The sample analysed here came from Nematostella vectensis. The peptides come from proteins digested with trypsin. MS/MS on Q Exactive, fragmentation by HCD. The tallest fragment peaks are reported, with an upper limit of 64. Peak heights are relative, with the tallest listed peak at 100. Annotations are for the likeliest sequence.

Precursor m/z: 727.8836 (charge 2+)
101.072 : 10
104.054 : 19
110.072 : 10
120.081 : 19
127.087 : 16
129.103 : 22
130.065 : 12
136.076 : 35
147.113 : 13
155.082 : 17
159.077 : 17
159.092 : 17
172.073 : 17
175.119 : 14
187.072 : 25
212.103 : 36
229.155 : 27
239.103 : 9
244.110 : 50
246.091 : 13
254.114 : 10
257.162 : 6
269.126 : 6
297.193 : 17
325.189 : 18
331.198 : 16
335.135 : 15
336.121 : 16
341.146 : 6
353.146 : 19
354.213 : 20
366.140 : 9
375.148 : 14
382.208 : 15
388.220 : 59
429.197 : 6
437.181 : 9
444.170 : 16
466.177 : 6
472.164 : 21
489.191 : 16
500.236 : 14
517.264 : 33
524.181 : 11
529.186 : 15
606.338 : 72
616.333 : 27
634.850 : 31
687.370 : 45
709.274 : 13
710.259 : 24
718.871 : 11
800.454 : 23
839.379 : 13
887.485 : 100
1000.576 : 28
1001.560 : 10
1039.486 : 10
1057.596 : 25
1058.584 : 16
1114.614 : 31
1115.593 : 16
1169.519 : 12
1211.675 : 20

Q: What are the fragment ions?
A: internal GP-28 = 127.087, y1-18 = 129.103, y1 = 147.113, internal GP = 155.082, a2 = 159.077, b2 = 187.072, internal GPG = 212.103, internal GPGG = 269.126, internal PGGL = 325.189, y3 = 331.198, b4 = 341.146, y4 = 388.220, b6-18 = 437.181, y5-17 = 500.236, y5 = 517.264, y13(2+) = 606.338, y6 = 616.333, y14(2+) = 634.850, y7 = 687.370, prec-18(2+) = 718.871, y8 = 800.454, y9 = 887.485, y10 = 1000.576, y11 = 1057.596, y12 = 1114.614, y13 = 1211.675

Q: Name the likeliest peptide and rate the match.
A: DAGPGGLSLAVEGPSK (99%)

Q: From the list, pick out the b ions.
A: b2 and b4.

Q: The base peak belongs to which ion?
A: m/z 887.485 is assigned as y9, that is, the last 9 residues (SLAVEGPSK), charge 1+.